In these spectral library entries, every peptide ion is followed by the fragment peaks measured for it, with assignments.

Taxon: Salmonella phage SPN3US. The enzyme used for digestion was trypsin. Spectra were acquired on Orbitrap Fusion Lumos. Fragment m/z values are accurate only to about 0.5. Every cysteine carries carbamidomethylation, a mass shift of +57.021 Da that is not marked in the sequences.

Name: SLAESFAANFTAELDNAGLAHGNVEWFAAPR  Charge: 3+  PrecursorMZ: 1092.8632
[120.02,198] [Imm-F]
[136.06,195]
[173.07,642] [a2]
[175.15,169] [y1]
[185.19,146]
[199.07,168]
[201.14,1000] [b2]
[227.12,190]
[270.16,251]
[272.11,750] [y2 or b3]
[286.05,169]
[288.06,409]
[314.24,263]
[327.16,143]
[343.25,247] [y3]
[359.28,140]
[373.24,165]
[374.20,179] [y6^2+]
[399.22,212]
[401.27,152] [b4]
[414.30,310] [y4]
[415.27,178]
[416.16,134]
[417.10,159]
[432.16,156]
[442.51,154]
[460.29,132]
[461.24,133]
[470.32,237]
[481.16,141]
[488.14,346] [b5]
[506.13,134]
[541.20,151]
[545.29,139] [y9^2+]
[559.23,142]
[561.32,226] [y5]
[564.23,168]
[575.48,170]
[576.15,139]
[583.11,180]
[600.27,167]
[616.50,147]
[617.37,278]
[627.32,181]
[635.28,155] [b6]
[655.35,133]
[688.41,248]
[747.32,222] [y6]
[748.19,186]
[855.65,311] [y16^2+]
[879.54,141]
[897.41,177]
[898.46,166]
[913.42,229] [y17^2+]
[970.24,207]
[1034.53,172]
[1070.30,257]
[1120.52,182] [y21^2+]
[1146.48,384] [y10]
[1147.50,221] [y10 M+1]
[1185.33,157]
[1193.59,135] [y22^2+ or b12-NH3]
[1278.09,140]
[1284.52,135]
Reliability: almost certain

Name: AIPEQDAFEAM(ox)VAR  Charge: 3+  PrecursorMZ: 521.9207
[102.17,198]
[110.06,213]
[120.09,984] [Imm-F]
[129.17,270]
[130.16,179]
[136.15,181]
[147.15,257]
[157.12,1000] [a2 or y1-H2O]
[159.08,159]
[169.10,153]
[175.11,314] [y1]
[185.10,455] [b2]
[197.17,159]
[199.12,404]
[213.18,267]
[227.12,433]
[233.20,177]
[244.13,179]
[246.15,309] [y2]
[262.15,217]
[277.12,146]
[282.27,170] [y5^2+ or b3]
[300.10,141]
[305.54,159]
[310.23,184]
[337.25,143]
[338.17,151]
[345.25,449] [y3]
[355.15,446]
[375.22,146]
[381.16,283]
[393.46,145]
[409.30,363]
[420.33,200] [y7^2+]
[421.29,147]
[428.24,243]
[439.23,141]
[470.11,488]
[492.24,367] [y4]
[494.24,213]
[499.30,432]
[504.28,208]
[505.25,173]
[513.05,385] [y9^2+]
[533.33,141]
[536.29,167]
[541.16,511]
[563.22,686] [y5]
[628.27,375]
[632.31,196]
[638.23,185]
[649.33,143]
[674.23,157]
[688.24,244]
[690.37,236] [y12^2+]
[692.27,493] [y6]
[775.32,225]
[786.34,162]
[800.34,149]
[817.24,184]
[830.39,201]
[839.40,204] [y7]
[846.30,143]
[945.41,211]
Reliability: almost certain